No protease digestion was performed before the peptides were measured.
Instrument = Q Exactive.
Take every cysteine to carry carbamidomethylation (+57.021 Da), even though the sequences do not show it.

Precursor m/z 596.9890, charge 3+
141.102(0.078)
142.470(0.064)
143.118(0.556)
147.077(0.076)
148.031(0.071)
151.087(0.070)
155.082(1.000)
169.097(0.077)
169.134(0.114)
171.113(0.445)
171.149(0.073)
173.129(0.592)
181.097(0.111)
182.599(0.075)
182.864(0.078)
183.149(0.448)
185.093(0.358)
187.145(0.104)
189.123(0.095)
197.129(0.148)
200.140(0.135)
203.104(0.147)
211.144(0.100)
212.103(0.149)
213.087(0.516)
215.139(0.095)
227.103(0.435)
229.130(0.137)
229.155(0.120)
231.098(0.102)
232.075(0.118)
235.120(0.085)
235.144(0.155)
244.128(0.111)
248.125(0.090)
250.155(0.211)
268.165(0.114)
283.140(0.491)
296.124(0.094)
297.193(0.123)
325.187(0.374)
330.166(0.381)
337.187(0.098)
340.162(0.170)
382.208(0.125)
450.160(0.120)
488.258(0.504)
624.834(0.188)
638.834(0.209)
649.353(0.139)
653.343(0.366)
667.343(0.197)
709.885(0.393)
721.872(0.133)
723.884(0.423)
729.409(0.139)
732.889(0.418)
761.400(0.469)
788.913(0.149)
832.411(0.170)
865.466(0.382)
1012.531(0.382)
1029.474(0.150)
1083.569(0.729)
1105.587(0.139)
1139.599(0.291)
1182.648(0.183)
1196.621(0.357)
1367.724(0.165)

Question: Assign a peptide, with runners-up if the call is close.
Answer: GPLGPGQVAFPRSAAGHLG
Assignment confidence: 99%

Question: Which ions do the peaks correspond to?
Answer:
* 189.123 = y2
* 865.466 = y9
* 1012.531 = y10
* 1083.569 = y11
* 1182.648 = y12
* 1367.724 = y14
* 732.889 = y15(2+)
* 761.400 = y16(2+)
* 155.082 = b2
* 268.165 = b3
* 325.187 = b4
* 171.113 = y2-H2O
* 250.155 = b3-H2O
* 723.884 = b16-NH3(2+)
* 297.193 = a4
* 212.103 = internal GPG
* 283.140 = internal PGQ
* 340.162 = internal GPGQ
* 382.208 = internal PGQV